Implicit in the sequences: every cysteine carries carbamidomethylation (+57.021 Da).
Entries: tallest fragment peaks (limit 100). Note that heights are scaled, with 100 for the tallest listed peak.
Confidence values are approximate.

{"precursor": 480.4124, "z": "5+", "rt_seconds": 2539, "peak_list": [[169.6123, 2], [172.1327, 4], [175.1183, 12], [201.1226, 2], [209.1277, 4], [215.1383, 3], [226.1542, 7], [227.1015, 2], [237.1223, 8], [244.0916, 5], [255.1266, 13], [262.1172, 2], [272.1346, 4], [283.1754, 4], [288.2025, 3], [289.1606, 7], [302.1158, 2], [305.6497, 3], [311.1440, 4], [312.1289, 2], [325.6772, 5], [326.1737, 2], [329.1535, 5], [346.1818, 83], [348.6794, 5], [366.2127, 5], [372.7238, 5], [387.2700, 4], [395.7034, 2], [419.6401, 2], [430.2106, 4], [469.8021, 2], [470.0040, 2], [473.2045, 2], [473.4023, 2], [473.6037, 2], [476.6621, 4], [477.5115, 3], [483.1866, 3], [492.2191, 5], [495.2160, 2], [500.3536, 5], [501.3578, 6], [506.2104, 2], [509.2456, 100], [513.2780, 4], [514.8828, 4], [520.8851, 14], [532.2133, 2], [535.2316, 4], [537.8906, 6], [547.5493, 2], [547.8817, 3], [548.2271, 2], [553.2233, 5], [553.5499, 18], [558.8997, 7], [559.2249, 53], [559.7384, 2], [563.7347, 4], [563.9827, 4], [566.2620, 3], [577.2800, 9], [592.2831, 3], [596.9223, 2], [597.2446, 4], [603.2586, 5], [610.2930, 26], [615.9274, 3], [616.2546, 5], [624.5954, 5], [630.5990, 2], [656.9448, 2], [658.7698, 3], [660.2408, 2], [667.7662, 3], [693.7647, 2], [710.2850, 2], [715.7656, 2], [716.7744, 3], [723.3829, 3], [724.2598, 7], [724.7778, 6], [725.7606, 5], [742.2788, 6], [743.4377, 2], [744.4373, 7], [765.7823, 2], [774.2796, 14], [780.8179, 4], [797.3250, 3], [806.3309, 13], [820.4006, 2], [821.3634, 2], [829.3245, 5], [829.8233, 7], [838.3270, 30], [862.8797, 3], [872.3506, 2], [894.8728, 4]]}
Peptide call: KPGM(ox)FFNPEESELDLTYGNR with a calcium ion in place of two protons (+37.947 Da) (unlocalised) (80%); KP(ox)GMFFNPEESELDLTYGNR with a calcium ion in place of two protons (+37.947 Da); the site is not settled (10%)
Species: Homo sapiens
Neutral mass: 2397.026 Da
Fragment annotation (best match): y4 = 509.2456, y3 = 346.1818, b14++ = 838.3270, y5 = 610.2930, y4++ = 255.1266, y1 = 175.1183, b5 = 577.2800, b2 = 226.1542, b14-NH3++ = 829.8233, y2 = 289.1606, y10++ = 603.2586, y4-NH3 = 492.2191, b4-CH4SO = 366.2127, b14-H2O++ = 829.3245, y3-NH3 = 329.1535, b3 = 283.1754, b4 = 430.2106, b15++ = 894.8728, y13++ = 780.8179, b5-CH4SO = 513.2780, y2-NH3 = 272.1346, b2-NH3 = 209.1277, y6 = 723.3829, y11-H2O++ = 658.7698, y5++ = 305.6497, internal LT = 215.1383, y5-H2O = 592.2831, internal PGM(ox) = 302.1158, internal PE = 227.1015, b7-NH3 = 821.3634, internal FN = 262.1172, y9++ = 559.7384, y8++ = 495.2160

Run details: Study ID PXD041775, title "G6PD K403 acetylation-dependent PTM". Taxon: Homo sapiens. Recorded for this sample: strain: HEK293T; material: immunoprecipitated Flag-tagged G6PD (gel band); extract: anti-Flag immunoprecipitation, in-gel tryptic digest. Protease for the digest: trypsin. Note that the data were acquired on Q Exactive with HCD fragmentation.